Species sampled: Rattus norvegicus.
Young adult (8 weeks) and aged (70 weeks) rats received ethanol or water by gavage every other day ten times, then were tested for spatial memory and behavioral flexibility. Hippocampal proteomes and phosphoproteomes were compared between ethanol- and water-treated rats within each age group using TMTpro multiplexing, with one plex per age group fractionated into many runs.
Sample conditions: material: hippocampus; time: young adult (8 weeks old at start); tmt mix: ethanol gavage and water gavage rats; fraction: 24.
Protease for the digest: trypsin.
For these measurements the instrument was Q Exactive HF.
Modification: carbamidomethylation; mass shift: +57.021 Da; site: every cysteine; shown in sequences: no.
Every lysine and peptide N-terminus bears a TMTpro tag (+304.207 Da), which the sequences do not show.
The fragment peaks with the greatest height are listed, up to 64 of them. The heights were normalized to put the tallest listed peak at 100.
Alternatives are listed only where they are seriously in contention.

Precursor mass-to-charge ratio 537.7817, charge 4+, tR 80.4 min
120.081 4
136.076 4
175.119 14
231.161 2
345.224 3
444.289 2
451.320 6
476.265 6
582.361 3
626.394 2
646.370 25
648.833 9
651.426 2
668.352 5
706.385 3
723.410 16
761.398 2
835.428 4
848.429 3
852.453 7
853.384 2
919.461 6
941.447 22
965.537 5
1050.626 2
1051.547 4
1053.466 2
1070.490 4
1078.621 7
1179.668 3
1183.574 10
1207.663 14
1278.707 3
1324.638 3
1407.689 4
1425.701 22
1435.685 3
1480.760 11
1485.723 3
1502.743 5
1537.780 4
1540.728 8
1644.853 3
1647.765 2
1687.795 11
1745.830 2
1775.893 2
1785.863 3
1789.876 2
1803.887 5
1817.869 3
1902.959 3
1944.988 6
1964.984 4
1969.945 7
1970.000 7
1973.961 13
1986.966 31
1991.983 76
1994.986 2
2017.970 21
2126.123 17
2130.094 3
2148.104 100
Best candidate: RFDEILEASDGIMVAR with a sodium ion in place of a proton (+21.982 Da); the site is not settled, 0.90
Neutral mass: 2147.098 Da
Identified fragments:
| m/z | ion |
|---|---|
| 2148.104 | prec |
| 646.370 | y6 |
| 941.447 | y9 |
| 1425.701 | y13 |
| 723.410 | b3 |
| 175.119 | y1 |
| 1207.663 | b7 |
| 1687.795 | y15 |
| 1183.574 | y11 |
| 648.833 | y12++ |
| 1540.728 | y14 |
| 852.453 | b4 |
| 1078.621 | b6 |
| 476.265 | y4 |
| 965.537 | b5 |
| 1803.887 | b13 |
| 1502.743 | b10 |
| 835.428 | b4-NH3 |
| 1070.490 | y10 |
| 120.081 | imm(F) |
| 1407.689 | y13-H2O |
| 706.385 | b3-NH3 |
| 1485.723 | b10-NH3 |
| 345.224 | y3 |
| 1902.959 | b14 |
| 1278.707 | b8 |
| 1785.863 | b13-H2O |
| 1179.668 | a7 |
| 1050.626 | a6 |
| 1775.893 | a13 |
| 853.384 | y8-NH3 |
| 231.161 | b1++ |
| 1053.466 | y10-NH3 |